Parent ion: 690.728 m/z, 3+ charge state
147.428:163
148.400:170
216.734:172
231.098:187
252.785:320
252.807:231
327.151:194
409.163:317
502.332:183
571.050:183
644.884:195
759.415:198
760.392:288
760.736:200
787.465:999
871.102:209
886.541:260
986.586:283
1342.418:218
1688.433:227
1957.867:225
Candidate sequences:
1. TELADLLTEVVVDAVLTIR [toss-up]
Marked peaks:
147.428:163 [unknown]
148.400:170 [unknown]
216.734:172 [unknown]
231.098:187 [b2]
252.785:320 [unknown]
252.807:231 [unknown]
327.151:194 [unknown]
409.163:317 [unknown]
502.332:183 [y4]
571.050:183 [unknown]
644.884:195 [unknown]
759.415:198 [unknown]
760.392:288 [unknown]
760.736:200 [unknown]
787.465:999 [y7]
871.102:209 [unknown]
886.541:260 [y8]
986.586:283 [unknown]
1342.418:218 [unknown]
1688.433:227 [unknown]
1957.867:225 [unknown]

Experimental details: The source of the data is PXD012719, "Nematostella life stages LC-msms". Sample origin: Nematostella vectensis. Digested with trypsin. Source instrument: Q Exactive. These are deconvoluted peaks, so an ion of higher charge, the precursor included, can appear at its 1+ m/z.